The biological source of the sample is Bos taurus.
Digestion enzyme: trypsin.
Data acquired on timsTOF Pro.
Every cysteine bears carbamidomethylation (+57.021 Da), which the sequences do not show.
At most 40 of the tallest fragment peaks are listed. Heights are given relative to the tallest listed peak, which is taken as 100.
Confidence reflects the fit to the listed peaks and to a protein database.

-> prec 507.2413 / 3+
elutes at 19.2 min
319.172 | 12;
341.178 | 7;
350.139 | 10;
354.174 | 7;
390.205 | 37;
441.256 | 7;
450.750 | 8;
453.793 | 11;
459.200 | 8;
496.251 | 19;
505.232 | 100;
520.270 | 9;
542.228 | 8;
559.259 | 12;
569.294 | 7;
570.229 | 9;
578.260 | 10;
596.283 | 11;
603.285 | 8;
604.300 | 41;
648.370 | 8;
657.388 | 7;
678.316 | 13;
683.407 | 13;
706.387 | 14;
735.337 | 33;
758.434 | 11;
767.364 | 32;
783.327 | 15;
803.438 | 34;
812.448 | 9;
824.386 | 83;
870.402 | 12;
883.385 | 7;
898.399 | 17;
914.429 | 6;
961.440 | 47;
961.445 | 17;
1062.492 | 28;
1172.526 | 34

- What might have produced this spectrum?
  ESIQTHGYVDASGR
Estimated probability: 0.99

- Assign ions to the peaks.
  y3 319.17; y4 390.21; y5 505.23; y6 604.30; y7 767.36; y8 824.39; y9 961.45; y10 1062.49; y11-H2O 1172.53; b6-H2O 678.32; b7-H2O 735.34; b8-H2O 898.40

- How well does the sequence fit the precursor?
  Calc. m/z 507.2427, error -2.8 ppm.

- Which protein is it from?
  Sushi domain containing 2 (SUSD2, F1MSE7), residues 124 to 137.

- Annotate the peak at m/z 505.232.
  The ion y5 gives the peak at m/z 505.232; it corresponds to the last 5 residues (DASGR), charge 1+.